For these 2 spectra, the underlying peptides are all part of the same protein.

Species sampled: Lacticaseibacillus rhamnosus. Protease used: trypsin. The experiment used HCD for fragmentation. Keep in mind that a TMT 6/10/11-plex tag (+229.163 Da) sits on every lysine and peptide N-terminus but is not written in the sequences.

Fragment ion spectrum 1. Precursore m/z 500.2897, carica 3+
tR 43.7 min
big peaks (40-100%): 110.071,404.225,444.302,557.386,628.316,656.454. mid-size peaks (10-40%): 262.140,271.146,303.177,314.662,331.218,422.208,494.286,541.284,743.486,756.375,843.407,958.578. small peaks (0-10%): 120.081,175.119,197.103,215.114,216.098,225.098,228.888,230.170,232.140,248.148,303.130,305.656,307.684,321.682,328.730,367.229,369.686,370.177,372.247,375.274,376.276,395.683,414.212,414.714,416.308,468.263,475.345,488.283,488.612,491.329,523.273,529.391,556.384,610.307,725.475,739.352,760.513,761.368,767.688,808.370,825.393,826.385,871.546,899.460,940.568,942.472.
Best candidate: TLLVSQSHTAGR
Assignment confidence: confident
Competing matches: n/a
Identified fragments: b3 557.386, y4 404.225, b2 444.302, b4 656.454, y6 628.316, Imm-H 110.071, y5 541.284, y8 843.407, y3 303.177, y5++ 271.146, b5 743.486, p-H2O+++ 494.286, y8++ 422.208, y5-H2O++ 262.140, y7 756.375, b1 331.218, y6++ 314.662, b7 958.578, b5-H2O 725.475, int. SQ 216.098, y1 175.119, y8-NH3 826.385, b6 871.546, y7-NH3++ 370.177, y8-H2O 825.393, y9 942.472, int. SH 225.098, y6-H2O 610.307, intact tag 230.170, a3 529.391, y2 232.140, y7-NH3 739.352, y2-NH3 215.114, int. SH-CO 197.103, y6-H2O++ 305.656, b7-H2O 940.568, a2 416.308, y5-H2O 523.273, y7-H2O++ 369.686, int. SQS 303.130

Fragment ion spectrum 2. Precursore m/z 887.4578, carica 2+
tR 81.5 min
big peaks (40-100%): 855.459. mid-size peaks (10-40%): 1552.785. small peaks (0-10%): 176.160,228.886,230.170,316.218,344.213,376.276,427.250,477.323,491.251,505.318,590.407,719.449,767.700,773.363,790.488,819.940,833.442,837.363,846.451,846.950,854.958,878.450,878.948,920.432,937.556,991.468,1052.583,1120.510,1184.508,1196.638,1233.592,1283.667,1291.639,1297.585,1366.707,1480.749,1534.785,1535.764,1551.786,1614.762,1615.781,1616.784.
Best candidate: NM[+15.9949]SGSDFAEITK
Assignment confidence: confident
Competing matches: n/a
Identified fragments: p-CH4SO++ 855.459, intact tag 230.170, y1 376.276, a1 316.218, y6 937.556, b1 344.213, y2 477.323, b6-CH4SO 773.363, y3 590.407, p-NH3++ 878.948, b6 837.363, b9-CH4SO 1120.510, p-H2O++ 878.450, y9 1196.638, y4 719.449, b10-CH4SO 1233.592, y10 1283.667, y5 790.488, b9 1184.508, y11-CH4SO 1366.707, y7 1052.583, b8-CH4SO 991.468, b10 1297.585, b2-CH4SO 427.250, b2 491.251, b7-CH4SO 920.432

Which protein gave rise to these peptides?
Large ribosomal subunit protein uL2 (rplB, A0A2A5L381).

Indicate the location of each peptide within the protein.
NMSGSDFAEITK (15-26), TLLVSQSHTAGR (32-43).

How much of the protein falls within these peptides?
Covered residues: 24/278 (9%).